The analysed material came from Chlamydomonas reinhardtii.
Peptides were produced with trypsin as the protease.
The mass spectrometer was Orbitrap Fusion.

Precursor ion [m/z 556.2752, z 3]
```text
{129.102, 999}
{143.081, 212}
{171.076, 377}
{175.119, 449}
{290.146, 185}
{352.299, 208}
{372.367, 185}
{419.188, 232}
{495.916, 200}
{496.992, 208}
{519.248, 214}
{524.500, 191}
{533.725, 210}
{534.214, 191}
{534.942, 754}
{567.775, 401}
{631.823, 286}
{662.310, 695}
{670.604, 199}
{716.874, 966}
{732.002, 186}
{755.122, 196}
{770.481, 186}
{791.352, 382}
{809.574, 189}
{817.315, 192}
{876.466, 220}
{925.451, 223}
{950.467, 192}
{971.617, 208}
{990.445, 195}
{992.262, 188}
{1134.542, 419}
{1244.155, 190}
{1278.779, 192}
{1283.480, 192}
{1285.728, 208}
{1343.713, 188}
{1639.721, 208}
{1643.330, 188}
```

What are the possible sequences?
1) SM(+15.99)GLKPFVEKDEDR - 99%

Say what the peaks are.
175.12 [y(1)], 290.15 [y(2)], 419.19 [y(3)], 534.21 [y(4)], 662.31 [y(5)], 791.35 [y(6)], 519.25 [y(8)^2], 1134.54 [y(9)], 567.78 [y(9)^2], 631.82 [y(10)^2], 716.87 [y(12)^2], 876.47 [b(8)], 171.08 [b(2)-CH4SO], 534.94 [p-CH4SO^3]

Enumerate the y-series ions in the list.
y1, y2, y3, y4, y5, y6, y8, y9, y10 and y12.

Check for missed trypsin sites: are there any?
The number of missed sites is 1: after K10.